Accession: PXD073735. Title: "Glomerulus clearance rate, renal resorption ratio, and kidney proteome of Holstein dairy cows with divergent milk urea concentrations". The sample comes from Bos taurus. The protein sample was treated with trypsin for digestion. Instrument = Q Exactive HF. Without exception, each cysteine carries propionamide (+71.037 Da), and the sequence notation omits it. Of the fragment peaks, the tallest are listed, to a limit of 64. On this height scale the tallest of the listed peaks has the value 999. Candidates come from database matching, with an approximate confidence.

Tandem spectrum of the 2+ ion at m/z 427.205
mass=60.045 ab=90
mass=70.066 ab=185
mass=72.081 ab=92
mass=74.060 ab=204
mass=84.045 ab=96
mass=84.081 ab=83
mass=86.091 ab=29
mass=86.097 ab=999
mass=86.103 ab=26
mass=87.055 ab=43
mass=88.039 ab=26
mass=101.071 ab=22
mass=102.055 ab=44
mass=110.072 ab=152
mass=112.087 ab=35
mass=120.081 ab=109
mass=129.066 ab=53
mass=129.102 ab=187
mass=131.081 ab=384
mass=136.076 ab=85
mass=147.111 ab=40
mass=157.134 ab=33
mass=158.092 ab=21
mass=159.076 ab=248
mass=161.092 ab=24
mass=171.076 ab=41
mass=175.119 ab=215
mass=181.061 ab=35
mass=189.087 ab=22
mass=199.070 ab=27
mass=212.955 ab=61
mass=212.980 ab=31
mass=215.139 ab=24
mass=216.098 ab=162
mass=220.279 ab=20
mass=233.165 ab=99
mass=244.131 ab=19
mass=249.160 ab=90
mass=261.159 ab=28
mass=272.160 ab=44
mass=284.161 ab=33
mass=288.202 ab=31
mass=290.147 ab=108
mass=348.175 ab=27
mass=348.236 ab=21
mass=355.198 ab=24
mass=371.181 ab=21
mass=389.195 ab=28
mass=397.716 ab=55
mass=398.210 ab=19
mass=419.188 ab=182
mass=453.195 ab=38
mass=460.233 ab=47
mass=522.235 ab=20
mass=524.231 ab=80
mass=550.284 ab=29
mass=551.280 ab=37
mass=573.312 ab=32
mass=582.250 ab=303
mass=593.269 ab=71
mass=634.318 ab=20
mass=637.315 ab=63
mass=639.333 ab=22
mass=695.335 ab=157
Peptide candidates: {"SALYEDR": "95%"}
Calculated monoisotopic mass: 852.3977 Da | Matched intensity: 54% | Precursor neutral mass: 852.395 Da | Cleavage: one end was not made by the enzyme | Residues whose order the peaks leave open: S1-A2
Assignments:
- a1, 60.045
- imm. E-H2O, 84.045
- imm. L/I, 86.097
- imm. D, 88.039
- imm. E, 102.055
- imm. R-NH3, 112.087
- a2, 131.081
- imm. Y, 136.076
- y1-NH3, 158.092
- b2, 159.076
- y1, 175.119
- b3, 272.160
- y2, 290.147
- y5++, 348.175
- y3, 419.188
- y4, 582.250
- y5, 695.335